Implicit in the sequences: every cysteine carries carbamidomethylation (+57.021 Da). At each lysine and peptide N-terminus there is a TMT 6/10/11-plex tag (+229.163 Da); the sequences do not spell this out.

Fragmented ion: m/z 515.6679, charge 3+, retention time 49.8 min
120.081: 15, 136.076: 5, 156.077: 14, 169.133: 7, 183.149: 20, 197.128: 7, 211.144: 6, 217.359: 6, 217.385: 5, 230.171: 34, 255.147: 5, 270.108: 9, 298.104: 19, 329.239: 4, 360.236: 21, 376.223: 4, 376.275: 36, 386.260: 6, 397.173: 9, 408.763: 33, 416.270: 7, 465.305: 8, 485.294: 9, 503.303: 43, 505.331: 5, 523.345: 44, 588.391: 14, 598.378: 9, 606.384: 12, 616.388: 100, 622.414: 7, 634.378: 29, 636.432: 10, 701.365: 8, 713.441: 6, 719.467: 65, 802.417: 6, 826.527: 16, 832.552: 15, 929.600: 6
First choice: VSSLPIIT[Dehydrated]FK
Estimated probability: 90%
Molecular formula: C69[13C]8H127N13[15N]2O17
Matched intensity: 74%
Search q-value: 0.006
Order taken from the database: none
Peak identities:
120.081: 15 immonium F, 136.076: 5 none, 156.077: 14 none, 169.133: 7 int. IT[Dehydrated]-CO, 183.149: 20 int. LP-CO, 197.128: 7 int. IT[Dehydrated], 211.144: 6 int. LP, 217.359: 6 none, 217.385: 5 none, 230.171: 34 tag ion, 255.147: 5 none, 270.108: 9 none, 298.104: 19 none, 329.239: 4 b1, 360.236: 21 y4²⁺, 376.223: 4 none, 376.275: 36 y1, 386.260: 6 none, 397.173: 9 none, 408.763: 33 none, 416.270: 7 b2, 465.305: 8 y6²⁺, 485.294: 9 b3-H2O, 503.303: 43 b3, 505.331: 5 y2-H2O, 523.345: 44 y2, 588.391: 14 a4, 598.378: 9 b4-H2O, 606.384: 12 y3, 616.388: 100 b4, 622.414: 7 none, 634.378: 29 none, 636.432: 10 none, 701.365: 8 none, 713.441: 6 b5, 719.467: 65 y4, 802.417: 6 none, 826.527: 16 b6, 832.552: 15 y5, 929.600: 6 y6

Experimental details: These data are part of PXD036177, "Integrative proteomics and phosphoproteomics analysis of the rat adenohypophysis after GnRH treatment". Species: Rattus norvegicus. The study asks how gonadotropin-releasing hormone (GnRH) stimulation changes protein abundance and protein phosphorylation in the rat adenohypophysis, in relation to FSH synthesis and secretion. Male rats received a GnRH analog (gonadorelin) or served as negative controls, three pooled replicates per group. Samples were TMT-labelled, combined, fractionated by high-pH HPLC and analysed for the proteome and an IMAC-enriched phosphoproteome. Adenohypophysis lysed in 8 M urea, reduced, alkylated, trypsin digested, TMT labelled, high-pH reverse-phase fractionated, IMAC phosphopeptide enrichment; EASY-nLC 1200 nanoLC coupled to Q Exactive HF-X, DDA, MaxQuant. Experimental condition: material: adenohypophysis; multiplexed conditions: negative control and GnRH (gonadorelin) treated. The sample was digested using trypsin. For these spectra the fragmentation method was HCD.